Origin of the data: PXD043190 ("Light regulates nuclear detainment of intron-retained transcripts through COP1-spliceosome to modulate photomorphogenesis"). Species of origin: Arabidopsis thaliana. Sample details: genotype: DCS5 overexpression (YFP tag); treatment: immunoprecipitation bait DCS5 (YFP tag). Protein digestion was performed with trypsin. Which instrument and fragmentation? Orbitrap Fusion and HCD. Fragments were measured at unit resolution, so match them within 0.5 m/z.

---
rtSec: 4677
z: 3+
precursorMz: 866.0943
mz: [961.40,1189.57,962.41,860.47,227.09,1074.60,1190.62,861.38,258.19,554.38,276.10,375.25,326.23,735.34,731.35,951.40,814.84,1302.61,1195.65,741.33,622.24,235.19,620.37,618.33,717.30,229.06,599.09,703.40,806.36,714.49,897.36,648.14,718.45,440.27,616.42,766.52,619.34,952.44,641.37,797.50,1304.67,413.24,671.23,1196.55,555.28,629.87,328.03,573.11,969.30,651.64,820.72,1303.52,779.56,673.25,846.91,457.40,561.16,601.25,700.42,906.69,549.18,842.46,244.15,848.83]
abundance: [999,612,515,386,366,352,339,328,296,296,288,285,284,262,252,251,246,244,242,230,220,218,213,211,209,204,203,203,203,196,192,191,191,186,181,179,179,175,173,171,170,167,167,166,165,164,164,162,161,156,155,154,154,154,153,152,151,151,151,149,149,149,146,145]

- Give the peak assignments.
  y2 +EK 276.10, y3 +V 375.25, y5 +QL 616.42, y6 +D 731.35, y7 +E 860.47, y8 +T 961.40, y9 +L 1074.60, y10 +D 1189.57, y11 +L 1302.61, b5 549.18, b7 +SV 735.34, b11 1195.65, b12++ +V 648.14, y2-H2O 258.19, y7-H2O 842.46, b6-H2O 618.33, b7-H2O 717.30, b9-H2O 951.40, a2 235.19, y8 isotope 962.41, y10 isotope 1190.62, b11 isotope 1196.55, y11 isotope 1303.52

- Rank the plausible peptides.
  #1 VYDNGSVFSPEVLDLTEDQLVEK | 99%

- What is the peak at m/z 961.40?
  At m/z 961.40 the ion is y8, which denotes the last 8 residues (TEDQLVEK), charge 1+.

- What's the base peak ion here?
  Peak at m/z 961.40, assigned y8: the last 8 residues (TEDQLVEK), charge 1+.

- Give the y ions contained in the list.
  y2, y3, y5, y6, y7, y8, y9, y10 and y11.